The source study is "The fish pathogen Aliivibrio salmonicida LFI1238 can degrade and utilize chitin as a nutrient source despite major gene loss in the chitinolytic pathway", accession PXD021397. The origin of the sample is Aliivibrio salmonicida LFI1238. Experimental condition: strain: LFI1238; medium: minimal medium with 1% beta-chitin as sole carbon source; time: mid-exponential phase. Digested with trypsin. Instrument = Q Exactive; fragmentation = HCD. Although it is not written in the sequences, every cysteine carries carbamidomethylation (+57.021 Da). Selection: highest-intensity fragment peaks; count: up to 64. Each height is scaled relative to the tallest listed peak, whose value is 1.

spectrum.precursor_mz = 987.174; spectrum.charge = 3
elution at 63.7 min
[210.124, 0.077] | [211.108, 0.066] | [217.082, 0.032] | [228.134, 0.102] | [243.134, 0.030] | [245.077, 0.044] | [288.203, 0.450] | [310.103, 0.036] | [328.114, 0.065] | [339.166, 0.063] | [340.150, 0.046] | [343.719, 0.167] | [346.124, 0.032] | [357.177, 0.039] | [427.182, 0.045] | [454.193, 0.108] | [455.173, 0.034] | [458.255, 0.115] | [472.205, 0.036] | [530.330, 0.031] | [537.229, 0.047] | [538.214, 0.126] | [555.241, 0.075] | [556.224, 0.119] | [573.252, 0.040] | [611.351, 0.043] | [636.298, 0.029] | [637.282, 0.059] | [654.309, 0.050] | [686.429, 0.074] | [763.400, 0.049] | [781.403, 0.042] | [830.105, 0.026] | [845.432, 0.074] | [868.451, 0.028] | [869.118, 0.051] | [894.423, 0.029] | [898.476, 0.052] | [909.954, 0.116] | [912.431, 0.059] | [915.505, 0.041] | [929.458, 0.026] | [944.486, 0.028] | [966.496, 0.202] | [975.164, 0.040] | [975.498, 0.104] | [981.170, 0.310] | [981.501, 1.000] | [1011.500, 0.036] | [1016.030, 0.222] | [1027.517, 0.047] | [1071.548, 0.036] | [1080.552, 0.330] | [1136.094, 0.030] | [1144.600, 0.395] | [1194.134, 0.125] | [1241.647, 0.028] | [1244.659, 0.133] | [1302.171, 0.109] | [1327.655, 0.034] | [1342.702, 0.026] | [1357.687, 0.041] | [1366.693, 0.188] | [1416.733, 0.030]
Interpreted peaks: precursor-17(3+) (981.501); y2 (288.203); y20(2+) (1144.600); y19(2+) (1080.552); precursor-18(3+) (981.170); y18(2+) (1016.030); y17(2+) (966.496); y24(2+) (1366.693); y5(2+) (343.719); y22(2+) (1244.659); y21(2+) (1194.134); b5-17 (556.224); y16(2+) (909.954); y8(2+) (458.255); y23(2+) (1302.171); b4-18 (454.193); b2 (228.134); b2-18 (210.124); b5-18 (555.241); y5 (686.429); y15(2+) (845.432); b2-17 (211.108); int(EDT-18) (328.114); b3-18 (339.166); b8-17 (912.431); y8-17 (898.476); b6-18 (654.309); y9-17 (1027.517); b3-17 (340.150); int(ED) (245.077); y14(2+) (781.403); y24-18(2+) (1357.687); y8 (915.505); b5 (573.252); b3 (357.177); b9-17 (1011.500); y19-18(2+) (1071.548); b4 (472.205); b4-17 (455.173); b24-18(2+) (1327.655); int(DT) (217.082); int(EDT) (346.124); y4 (530.330); int(LE) (243.134); y20-17(2+) (1136.094); y25(3+) (944.486); y23(3+) (868.451); y11-17 (1241.647); y12-17 (1342.702); b8 (929.458)
Proposed sequence: QVEDTVKEVLEQMATTLEGGDRIEIR
Probability: 0.99
Chemical formula: C124H211N35O46S; Monoisotopic mass: 2958.4968 Da; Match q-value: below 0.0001; Source protein: Integration host factor subunit beta (ihfB, B6EIY1); Position in protein: 21-46; Observed mass: 2958.500 Da